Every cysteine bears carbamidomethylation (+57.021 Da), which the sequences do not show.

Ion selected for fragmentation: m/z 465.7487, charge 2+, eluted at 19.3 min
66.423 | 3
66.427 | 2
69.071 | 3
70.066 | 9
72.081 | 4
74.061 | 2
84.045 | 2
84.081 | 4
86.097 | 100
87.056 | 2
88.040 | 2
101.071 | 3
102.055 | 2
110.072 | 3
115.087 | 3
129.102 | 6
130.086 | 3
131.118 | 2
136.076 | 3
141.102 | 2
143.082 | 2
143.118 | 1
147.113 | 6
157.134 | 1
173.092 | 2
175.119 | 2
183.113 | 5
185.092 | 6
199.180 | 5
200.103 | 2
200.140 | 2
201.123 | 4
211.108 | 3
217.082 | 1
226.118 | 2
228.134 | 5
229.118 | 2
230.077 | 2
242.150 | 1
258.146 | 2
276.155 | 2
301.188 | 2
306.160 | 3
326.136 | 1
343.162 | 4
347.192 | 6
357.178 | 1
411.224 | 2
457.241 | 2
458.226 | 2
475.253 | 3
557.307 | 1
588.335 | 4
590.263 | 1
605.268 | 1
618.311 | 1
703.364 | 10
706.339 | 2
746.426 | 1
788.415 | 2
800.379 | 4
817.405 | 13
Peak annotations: y1+ = 147.113; y2+ = 276.155; y3+ = 347.192; y4+ = 475.253; y5+ = 588.335; y6+ = 703.364; y7+ = 817.405; b2+ = 228.134; b3+ = 343.162; y1-H2O+ = 129.102; y1-NH3+ = 130.086; y2-H2O+ = 258.146; y4-H2O+ = 457.241; y4-NH3+ = 458.226; y7-NH3+ = 800.379; b2-NH3+ = 211.108; b3-NH3+ = 326.136; a2+ = 200.140; QA internal = 200.103; DL-CO internal = 201.123; DL internal = 229.118; ND internal = 230.077; LQ internal = 242.150; DLQ internal = 357.178; immonium E-H2O = 84.045; immonium K-NH3 = 84.081; immonium L/I = 86.097; immonium N = 87.056; immonium D = 88.040; immonium Q = 101.071; immonium E = 102.055
Top candidate: INDLQAEK, probability 99%
Formula: C39H67N11O15
Backbone bonds with an ion: 7 of 7
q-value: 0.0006
From protein: Ankyrin repeat protein 1 (GL50803_0027925, A8B440)
Position in protein: 327-334
Organism: Giardia intestinalis
Termini: one end was not made by the enzyme

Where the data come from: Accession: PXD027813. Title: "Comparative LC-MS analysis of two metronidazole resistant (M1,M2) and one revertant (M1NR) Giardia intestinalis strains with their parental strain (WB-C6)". The material is from Giardia lamblia ATCC 50803. The sample: material: trophozoite cells; medium: TYI-S-33; strain: WB-C6; genotype: parental, metronidazole sensitive. enzyme=trypsin. Acquisition details: instrument Q Exactive Plus, fragmentation HCD.